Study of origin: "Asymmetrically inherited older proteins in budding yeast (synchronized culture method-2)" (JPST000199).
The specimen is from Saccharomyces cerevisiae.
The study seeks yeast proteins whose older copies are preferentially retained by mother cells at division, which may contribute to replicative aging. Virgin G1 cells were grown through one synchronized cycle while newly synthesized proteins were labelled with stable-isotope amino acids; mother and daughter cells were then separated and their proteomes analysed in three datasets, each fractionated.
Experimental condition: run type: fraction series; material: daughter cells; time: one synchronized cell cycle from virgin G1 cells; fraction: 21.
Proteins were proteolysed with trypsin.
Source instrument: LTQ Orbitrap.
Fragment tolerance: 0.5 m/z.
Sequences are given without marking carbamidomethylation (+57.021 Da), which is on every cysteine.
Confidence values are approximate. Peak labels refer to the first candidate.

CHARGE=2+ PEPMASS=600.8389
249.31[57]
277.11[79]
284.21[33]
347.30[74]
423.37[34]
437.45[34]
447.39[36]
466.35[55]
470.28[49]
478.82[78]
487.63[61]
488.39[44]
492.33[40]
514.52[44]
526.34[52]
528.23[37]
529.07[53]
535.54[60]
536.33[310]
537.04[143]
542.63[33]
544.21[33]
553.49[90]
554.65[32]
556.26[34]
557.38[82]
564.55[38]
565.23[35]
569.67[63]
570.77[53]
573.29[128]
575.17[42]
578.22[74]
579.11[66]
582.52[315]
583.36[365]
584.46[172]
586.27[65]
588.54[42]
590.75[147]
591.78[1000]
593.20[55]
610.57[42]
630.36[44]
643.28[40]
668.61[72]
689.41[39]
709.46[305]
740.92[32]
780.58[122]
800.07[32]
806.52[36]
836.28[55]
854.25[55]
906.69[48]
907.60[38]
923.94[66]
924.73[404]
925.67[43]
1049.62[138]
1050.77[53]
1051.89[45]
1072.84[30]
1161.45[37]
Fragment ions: y4 at 466.35, y5 at 553.49, y6 at 610.57, y7 at 709.46, y8 at 780.58, y10 at 924.73, b5 at 492.33, y5-NH3 at 536.33, y10-H2O at 906.69, b6-H2O at 573.29, b7-H2O at 630.36, a2 at 249.31, precursor-H2O^2 at 591.78, y5 13C at 554.65, y10 13C at 925.67
Proposed sequence: IYGSAVGSLATR(+6.02)
How sure: 99%
Runners-up: none in contention
Formula: C46[13C]6H87N15O17 | Calculated mass: 1199.6606 Da | Source protein: Heat shock protein 70 homolog LHS1 (LHS1, P36016) | Organism: Saccharomyces cerevisiae | Measured neutral mass: 1199.663 Da